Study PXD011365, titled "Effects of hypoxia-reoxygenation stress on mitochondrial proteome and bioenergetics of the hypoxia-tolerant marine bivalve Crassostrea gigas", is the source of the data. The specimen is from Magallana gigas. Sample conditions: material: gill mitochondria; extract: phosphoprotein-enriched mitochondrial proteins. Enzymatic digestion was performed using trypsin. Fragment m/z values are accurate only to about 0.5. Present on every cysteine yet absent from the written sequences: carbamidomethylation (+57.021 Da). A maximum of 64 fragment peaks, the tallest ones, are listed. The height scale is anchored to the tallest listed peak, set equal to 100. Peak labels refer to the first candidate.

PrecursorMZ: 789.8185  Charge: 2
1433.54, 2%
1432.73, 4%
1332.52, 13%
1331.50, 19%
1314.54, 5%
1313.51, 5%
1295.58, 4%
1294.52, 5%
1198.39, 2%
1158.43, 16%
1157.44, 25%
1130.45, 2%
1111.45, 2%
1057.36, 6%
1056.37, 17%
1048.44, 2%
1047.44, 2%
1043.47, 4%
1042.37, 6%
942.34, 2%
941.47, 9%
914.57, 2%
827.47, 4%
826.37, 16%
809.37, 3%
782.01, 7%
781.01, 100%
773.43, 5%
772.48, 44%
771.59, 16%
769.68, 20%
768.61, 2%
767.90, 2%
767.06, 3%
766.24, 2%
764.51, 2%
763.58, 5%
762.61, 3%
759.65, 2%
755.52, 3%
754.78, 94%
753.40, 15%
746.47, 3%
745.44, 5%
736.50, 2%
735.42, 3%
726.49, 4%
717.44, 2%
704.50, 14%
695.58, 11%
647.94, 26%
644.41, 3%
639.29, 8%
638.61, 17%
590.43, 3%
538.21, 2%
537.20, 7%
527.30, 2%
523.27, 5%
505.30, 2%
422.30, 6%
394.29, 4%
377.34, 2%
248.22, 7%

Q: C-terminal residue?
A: Residue: lysine (K).

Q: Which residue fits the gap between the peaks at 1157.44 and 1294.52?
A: The spacing comes out at 137.08. That corresponds to histidine (H), residue mass 137.06.

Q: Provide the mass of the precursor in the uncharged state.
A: 1577.622 Da, which is the difference m/z − 1.00728 multiplied by 2.

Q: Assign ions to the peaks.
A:
248.22  y2
394.29  a4
422.30  b4
505.30  b5-H2O
523.27  b5
537.20  y5
538.21  y5 iso1
647.94  y11 2+
695.58  y12-H2O 2+
704.50  y12 2+
735.42  b7-H2O
753.40  b7
781.01  precursor-H2O 2+
809.37  y7-NH3
826.37  y7
827.47  y7 iso1
941.47  y8
942.34  y8 iso1
1042.37  b9
1043.47  b9 iso1
1056.37  y9
1057.36  y9 iso1
1111.45  b10-H2O
1157.44  y10
1158.43  y10 iso1
1198.39  b11-H2O
1294.52  y11
1295.58  y11 iso1
1313.51  b12-H2O
1314.54  b12-NH3
1331.50  b12
1332.52  b12 iso1

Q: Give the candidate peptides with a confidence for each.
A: GNLHTDDCESSDTK (prob. 99%)

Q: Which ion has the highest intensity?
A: It is precursor-H2O 2+ at m/z 781.01: the whole peptide after loss of water.

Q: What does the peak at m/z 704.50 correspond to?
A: At m/z 704.50 the ion is y12 2+, which denotes the last 12 residues (LHTDDCESSDTK), charge 2+.

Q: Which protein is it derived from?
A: Plasminogen (CGI_10002385, K1Q0M9), residues 747 to 760; number of other genes with the same peptide: 1.

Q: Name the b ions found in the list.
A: b4, b5, b7, b9 and b12.